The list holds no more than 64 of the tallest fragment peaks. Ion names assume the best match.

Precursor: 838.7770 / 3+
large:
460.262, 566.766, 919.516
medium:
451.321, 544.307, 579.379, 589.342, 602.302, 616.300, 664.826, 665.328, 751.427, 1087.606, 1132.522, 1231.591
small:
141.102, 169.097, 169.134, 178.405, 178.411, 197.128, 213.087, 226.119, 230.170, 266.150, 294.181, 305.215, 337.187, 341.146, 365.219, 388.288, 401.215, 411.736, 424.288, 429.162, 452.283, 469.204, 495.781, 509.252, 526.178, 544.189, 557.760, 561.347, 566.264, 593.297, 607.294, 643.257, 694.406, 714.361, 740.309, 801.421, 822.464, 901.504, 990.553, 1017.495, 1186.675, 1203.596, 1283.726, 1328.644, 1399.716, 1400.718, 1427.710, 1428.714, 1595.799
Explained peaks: int. PA-CO at 141.102; int. PA at 169.097; int. VP-CO at 169.134; int. VP at 197.128; int. PD at 213.087; int. PAG at 226.119; int. PAP at 266.150; int. PVP at 294.181; cleaved tag at 305.215; int. PAPA at 337.187; int. PAGD at 341.146; int. PVPA at 365.219; b4(2+) at 401.215; y5(2+) at 411.736; a1 at 424.288; int. PDTD at 429.162; y1 at 451.321; b1 at 452.283; y6(2+) at 460.262; int. PAGDQ at 469.204; y7(2+) at 495.781; b6(2+) at 509.252; int. PDTDD at 544.189; y8(2+) at 544.307; b7-H2O(2+) at 557.760; a2 at 561.347; b7(2+) at 566.766; y2 at 579.379; b2 at 589.342; b8-H2O(2+) at 607.294; b8(2+) at 616.300; int. PDTDDV at 643.257; b9(2+) at 664.826; b9(2+)+i at 665.328; y3 at 694.406; b10(2+) at 714.361; y4 at 751.427; b4 at 801.421; y5 at 822.464; y6-H2O at 901.504; y6 at 919.516; y7 at 990.553; b6 at 1017.495; y8 at 1087.606; b7 at 1132.522; y9 at 1186.675; a8 at 1203.596; b8 at 1231.591; y10 at 1283.726; b9 at 1328.644; a10 at 1399.716; a10+i at 1400.718; b10 at 1427.710; b10+i at 1428.714; b12 at 1595.799
Top candidate: [TMTpro]-FHPDTDDVPVPAPAGDQK[TMTpro]
How sure: 99%
Theoretical neutral mass: 2513.3047 Da; Precursor mass error: +1.8 ppm; Neutral mass: 2513.309 Da

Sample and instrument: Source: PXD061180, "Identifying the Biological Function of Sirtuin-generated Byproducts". The sample was taken from Homo sapiens. Experimental condition: strain: HCT116; material: cell lysate; extract: soluble fraction after 48-58 °C heat gradient; multiplexed treatments: water control, O-acetyl-ADP-ribose, ADP-ribose, nicotinamide, NAD, AMP (1 mM each). The enzyme used for digestion was trypsin. Which instrument and fragmentation? Orbitrap Fusion Lumos and HCD.